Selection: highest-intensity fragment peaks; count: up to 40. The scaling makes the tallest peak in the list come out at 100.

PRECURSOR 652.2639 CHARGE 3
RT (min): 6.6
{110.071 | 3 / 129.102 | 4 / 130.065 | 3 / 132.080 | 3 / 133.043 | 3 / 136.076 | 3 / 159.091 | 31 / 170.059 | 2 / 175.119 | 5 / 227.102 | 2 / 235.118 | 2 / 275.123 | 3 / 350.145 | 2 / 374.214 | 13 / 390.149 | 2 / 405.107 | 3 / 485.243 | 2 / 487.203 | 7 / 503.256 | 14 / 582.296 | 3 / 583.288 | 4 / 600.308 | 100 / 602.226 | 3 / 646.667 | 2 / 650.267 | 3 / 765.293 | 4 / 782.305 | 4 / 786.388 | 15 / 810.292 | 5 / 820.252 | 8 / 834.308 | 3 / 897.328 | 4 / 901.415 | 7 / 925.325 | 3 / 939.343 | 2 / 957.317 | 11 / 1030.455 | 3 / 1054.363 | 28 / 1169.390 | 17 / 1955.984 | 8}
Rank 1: DPHHDYC(+57.02)EDWPEAQR [99%]
Mods: carbamidomethylation on C7 | Mass error: -0.1 ppm | Explained intensity: 86% | Cleavages seen: 11 of 14 | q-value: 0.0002 | Neutral mass: 1953.770 Da
Matched peaks: y1 175.119, y3 374.214, y4 503.256, y5 600.308, y6 786.388, y7 901.415, y8 1030.455, b3 350.145, b4 487.203, b5 602.226, b6 765.293, b7 925.325, b8 1054.363, b9 1169.390, y4-H2O 485.243, y5-H2O 582.296, y5-NH3 583.288, a7 897.328, PE internal 227.102, PH internal 235.118, HH internal 275.123, HHD internal 390.149, C(+57.02)ED internal 405.107, PHHDY internal 650.267, PHHDYC(+57.02) internal 810.292, imm(H) 110.071, imm(C(cam)) 133.043, imm(Y) 136.076, imm(W) 159.091

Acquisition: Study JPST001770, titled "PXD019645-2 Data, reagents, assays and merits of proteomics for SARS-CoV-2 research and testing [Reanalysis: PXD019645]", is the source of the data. The digestion used trypsin. Spectra from Orbitrap Fusion Lumos.